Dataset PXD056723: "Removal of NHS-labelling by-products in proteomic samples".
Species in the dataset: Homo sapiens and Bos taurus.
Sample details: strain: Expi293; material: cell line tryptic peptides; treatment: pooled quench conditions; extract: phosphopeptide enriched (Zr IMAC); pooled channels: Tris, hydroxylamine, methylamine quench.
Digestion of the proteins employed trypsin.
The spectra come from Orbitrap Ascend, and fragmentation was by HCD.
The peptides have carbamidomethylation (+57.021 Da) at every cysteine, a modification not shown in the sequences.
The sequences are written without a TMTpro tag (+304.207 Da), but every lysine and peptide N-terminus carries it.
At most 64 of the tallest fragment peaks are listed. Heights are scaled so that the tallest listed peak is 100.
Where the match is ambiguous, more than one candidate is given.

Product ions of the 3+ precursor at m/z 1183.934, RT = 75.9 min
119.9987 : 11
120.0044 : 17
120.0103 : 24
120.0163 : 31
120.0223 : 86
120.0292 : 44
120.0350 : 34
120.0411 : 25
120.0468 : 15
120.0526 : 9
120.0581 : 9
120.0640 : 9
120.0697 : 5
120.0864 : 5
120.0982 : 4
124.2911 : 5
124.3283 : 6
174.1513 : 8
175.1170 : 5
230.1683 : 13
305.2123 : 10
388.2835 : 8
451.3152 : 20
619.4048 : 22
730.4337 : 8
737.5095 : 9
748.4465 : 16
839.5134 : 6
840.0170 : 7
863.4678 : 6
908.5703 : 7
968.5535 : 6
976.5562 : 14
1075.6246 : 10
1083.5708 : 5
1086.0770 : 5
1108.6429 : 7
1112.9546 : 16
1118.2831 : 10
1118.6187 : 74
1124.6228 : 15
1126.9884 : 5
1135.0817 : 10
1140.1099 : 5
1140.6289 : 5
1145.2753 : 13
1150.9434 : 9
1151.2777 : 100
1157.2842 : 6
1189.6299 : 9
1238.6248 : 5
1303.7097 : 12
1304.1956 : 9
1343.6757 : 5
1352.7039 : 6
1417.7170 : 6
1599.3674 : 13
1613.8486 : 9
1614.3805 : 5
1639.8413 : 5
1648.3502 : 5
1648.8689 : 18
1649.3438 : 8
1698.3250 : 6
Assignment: KGNAEGS[Phospho]S[Phospho]DEEGKLVIDEPAK
Assignment confidence: 99%
Elemental formula: C122[13C]28H251N29[15N]8O55P2 | Explained intensity: 28% | Bonds covered: 11 of 20 | Protein match: Hepatoma-derived growth factor (HDGF, P51858) | Residues: 126-146 | Organism: Homo sapiens | Measured neutral mass: 3548.780 Da | Order taken from the database: G2-N3, A4-E5, G6-D9, G12-L14, P19-A20
Marked peaks: y(1) +K (451.3152) | y(3) +PA (619.4048) | y(4) +E (748.4465) | y(5) +D (863.4678) | y(6) +I (976.5562) | y(7) +V (1075.6246) | y(10)++ +GKL (839.5134) | y(12)++ +EE (968.5535) | b(1) +K (737.5095) | b(3) +GN (908.5703) | b(5) +AE (1108.6429) | y(4)-H2O (730.4337) | b(15)-H3PO4++ (1238.6248) | b(17)-H3PO4++ (1352.7039) | precursor-H3PO4+++ (1151.2777) | cleaved tag (305.2123) | y(10)++ isotope (840.0170)